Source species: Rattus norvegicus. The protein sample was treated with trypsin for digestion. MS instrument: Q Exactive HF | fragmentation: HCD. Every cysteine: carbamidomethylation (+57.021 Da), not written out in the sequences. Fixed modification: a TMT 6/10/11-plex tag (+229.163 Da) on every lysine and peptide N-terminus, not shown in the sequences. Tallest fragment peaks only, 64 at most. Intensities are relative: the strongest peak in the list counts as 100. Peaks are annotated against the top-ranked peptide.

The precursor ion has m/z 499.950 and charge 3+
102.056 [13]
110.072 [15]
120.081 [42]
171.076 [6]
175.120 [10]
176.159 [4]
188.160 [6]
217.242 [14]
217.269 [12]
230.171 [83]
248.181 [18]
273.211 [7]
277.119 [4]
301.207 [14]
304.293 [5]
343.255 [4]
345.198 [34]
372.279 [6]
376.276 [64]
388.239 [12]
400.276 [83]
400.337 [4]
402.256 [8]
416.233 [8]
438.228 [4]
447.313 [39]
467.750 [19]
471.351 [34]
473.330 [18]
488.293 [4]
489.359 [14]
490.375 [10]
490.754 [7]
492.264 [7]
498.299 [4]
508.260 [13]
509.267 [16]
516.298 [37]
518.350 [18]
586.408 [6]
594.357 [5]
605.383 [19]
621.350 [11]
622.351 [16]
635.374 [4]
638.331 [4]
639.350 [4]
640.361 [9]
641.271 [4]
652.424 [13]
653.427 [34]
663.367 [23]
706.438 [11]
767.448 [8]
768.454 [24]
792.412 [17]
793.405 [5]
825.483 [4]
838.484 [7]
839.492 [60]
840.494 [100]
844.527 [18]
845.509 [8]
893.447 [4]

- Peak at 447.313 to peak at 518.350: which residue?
  Spacing 71.037 -> alanine (A), residue mass 71.037.

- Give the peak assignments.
  102.056 imm E | 120.081 imm F | 230.171 intact tag | 273.211 a1 | 301.207 b1 | 376.276 y1 | 388.239 b2 | 447.313 y2 | 516.298 b3 | 518.350 y3 | 605.383 y4 | 635.374 a4 | 663.367 b4 | 792.412 b5

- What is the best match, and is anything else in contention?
  - ASQFETSAAK (99%)

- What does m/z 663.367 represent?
  The identity of the m/z 663.367 peak is b4: the first 4 residues (ASQF), charge 1+.

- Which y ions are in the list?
  y1, y2, y3 and y4.

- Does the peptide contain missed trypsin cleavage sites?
  It has none.

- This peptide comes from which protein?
  Vesicle-associated membrane protein 3 (Vamp3, P63025), residues 61 to 70; the same sequence is also encoded elsewhere (other genes: 2).